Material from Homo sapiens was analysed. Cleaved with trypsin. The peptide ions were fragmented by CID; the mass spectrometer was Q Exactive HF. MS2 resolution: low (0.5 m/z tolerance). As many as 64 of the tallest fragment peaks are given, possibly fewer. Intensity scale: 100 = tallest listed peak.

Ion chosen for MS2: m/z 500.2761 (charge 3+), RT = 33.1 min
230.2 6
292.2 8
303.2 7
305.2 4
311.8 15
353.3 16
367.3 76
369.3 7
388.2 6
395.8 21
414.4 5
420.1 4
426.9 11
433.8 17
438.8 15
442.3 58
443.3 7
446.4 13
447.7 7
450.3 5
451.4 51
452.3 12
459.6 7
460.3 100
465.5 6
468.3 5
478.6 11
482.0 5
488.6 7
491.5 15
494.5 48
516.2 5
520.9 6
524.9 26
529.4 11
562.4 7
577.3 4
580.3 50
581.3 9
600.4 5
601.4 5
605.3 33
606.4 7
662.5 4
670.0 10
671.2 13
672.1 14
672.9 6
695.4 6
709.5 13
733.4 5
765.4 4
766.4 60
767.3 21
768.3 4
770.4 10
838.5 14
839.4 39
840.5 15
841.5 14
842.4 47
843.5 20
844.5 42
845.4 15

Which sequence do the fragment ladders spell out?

The precursor has m/z 500.2761 and charge 3+, which gives a neutral mass of 1497.806 Da.

y ladder from the C-terminus, baseline water + proton = 19.018:
y1 451.4: +432.4 = K(+304.21)
y2 580.3: +128.9 = E
y3 709.5: +129.2 = E
y4 766.4: +56.9 = G
Last y ion to whole peptide (MH+): 732.4 = a gap that this step does not resolve

b ions, from the N-terminus, starting at a proton (1.007):
b1 442.3: +441.3 = H with the terminal +304.21
b2 605.3: +163.0 = Y
b3 733.4: +128.1 = Q

Result: [TMTpro]-HYQGEEK[TMTpro], 1497.807 Da (calculated).

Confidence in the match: very high
Labelled peaks: b2++ at 303.2, b3++ at 367.3, b4++ at 395.8, y5-H2O++ at 438.8, b1 at 442.3, b1 M+1 at 443.3, y5++ at 447.7, y1 at 451.4, y1 M+1 at 452.3, b5++ at 460.3, prec-H2O+++ at 494.5, b6++ at 524.9, y6++ at 529.4, y2-H2O at 562.4, a2 at 577.3, y2 at 580.3, y2 M+1 at 581.3, b2 at 605.3, b2 M+1 at 606.4, y3 at 709.5, b3 at 733.4, y4 at 766.4, y4 M+1 at 767.3